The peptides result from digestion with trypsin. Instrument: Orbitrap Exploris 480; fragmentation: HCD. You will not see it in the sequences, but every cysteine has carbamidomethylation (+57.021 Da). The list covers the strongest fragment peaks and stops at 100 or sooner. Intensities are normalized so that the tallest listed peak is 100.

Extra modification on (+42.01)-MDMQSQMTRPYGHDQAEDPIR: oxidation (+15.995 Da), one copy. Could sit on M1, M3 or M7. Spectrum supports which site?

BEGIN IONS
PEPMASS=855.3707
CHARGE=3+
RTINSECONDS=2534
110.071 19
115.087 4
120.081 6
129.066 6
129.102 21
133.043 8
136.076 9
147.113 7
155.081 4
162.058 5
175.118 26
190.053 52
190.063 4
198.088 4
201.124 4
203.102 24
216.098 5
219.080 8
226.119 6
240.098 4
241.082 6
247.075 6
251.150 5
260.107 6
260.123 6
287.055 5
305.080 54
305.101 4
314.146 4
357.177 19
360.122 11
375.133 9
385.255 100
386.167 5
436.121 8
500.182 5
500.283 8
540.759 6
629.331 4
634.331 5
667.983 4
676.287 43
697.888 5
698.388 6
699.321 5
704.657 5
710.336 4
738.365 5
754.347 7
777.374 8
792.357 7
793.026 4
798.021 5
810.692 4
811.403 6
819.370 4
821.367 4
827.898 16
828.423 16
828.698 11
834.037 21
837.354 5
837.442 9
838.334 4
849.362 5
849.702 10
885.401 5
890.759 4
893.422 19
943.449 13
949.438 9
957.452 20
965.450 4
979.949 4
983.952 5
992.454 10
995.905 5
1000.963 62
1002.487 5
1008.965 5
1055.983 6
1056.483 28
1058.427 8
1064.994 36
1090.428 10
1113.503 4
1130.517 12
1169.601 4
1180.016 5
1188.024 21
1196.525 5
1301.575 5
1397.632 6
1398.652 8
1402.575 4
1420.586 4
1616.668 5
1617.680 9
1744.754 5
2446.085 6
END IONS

The modification must be on M1, not on M3, to fit b1 at 190.053, b2 at 305.080 and y20^2 at 1188.024. Localization to M1 is in line with b1 at 190.053, b2 at 305.080 and y17^2 at 1000.963; localization to M7 is not. Result: site M1, (+42.01)-M(+15.99)DMQSQMTRPYGHDQAEDPIR.

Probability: 0.99
Peak labels:
y3 385.255
y17^2 1000.963
b2 305.080
b1 190.053
y18^2 1064.994
y18-NH3^2 1056.483
y1 175.118
parent-CH4SO^3 834.037
y20^2 1188.024
y16^2 957.452
y15^2 893.422
imm H 110.071
y14^2 827.898
y7 828.423
y8 943.449
y19^2 1130.517
parent-NH3^3 849.702
b18^2 1090.428
y17-NH3^2 992.454
imm Y 136.076
int(DMQ) 375.133
y13^2 777.374
y4 500.283
int(DM-CO) 219.080
b3 436.121
y20^3 792.357
int(MQ) 260.107
y12 1397.632
b2-CH4SO 241.082
y9^2 540.759
y18-H2O^2 1055.983
y7-NH3 811.403
int(DM) 247.075
int(QS) 216.098
parent-H2O^3 849.362
b4-CH4SO 500.182
a1 162.058
y12^2 699.321
y5 629.331
y18^3 710.336
int(QS-H2O) 198.088